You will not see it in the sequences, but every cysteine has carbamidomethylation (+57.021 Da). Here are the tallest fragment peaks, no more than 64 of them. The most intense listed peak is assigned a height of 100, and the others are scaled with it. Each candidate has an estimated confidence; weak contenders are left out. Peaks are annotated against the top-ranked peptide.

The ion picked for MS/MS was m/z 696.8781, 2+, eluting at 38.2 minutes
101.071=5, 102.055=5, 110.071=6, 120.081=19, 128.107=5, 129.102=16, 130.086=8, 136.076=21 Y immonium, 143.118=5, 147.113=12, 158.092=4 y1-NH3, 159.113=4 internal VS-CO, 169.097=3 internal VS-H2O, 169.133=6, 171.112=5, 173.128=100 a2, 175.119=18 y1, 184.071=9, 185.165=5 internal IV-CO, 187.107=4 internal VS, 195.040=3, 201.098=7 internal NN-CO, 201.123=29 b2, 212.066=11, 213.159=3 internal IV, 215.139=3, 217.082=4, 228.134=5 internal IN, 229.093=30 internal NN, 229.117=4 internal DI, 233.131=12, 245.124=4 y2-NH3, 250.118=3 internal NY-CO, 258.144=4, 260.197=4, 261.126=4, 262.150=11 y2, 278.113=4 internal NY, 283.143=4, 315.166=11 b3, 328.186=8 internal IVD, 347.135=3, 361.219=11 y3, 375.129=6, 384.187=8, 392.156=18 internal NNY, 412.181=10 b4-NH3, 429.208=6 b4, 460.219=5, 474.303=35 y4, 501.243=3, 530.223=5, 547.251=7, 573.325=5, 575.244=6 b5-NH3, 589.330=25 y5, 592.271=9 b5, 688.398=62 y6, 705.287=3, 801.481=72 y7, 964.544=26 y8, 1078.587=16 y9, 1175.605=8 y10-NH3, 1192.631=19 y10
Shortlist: {"SINNYIVDIVSR": "near certain, 99%"}
PTMs: none | Precursor error: +0.6 ppm | Share of listed intensity explained: 75% | Protein match: ATPase associated with various cellular activities AAA_3 (Cthe_1054, A3DEA7) | Organism: Acetivibrio thermocellus | Observed mass: 1391.742 Da

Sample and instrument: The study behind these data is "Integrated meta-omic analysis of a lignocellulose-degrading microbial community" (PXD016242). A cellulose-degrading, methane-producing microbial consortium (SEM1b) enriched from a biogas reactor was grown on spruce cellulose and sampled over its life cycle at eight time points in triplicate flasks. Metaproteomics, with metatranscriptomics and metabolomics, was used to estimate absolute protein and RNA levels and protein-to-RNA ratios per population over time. Experimental condition: organism: SEM1b microbial consortium (Ruminiclostridium thermocellum, Coprothermobacter proteolyticus, Methanothermobacter thermautotrophicus and others); material: cells from culture; medium: spruce cellulose medium; time: 13 h. The digestion used trypsin. MS2 spectra: HCD, acquired on Q Exactive.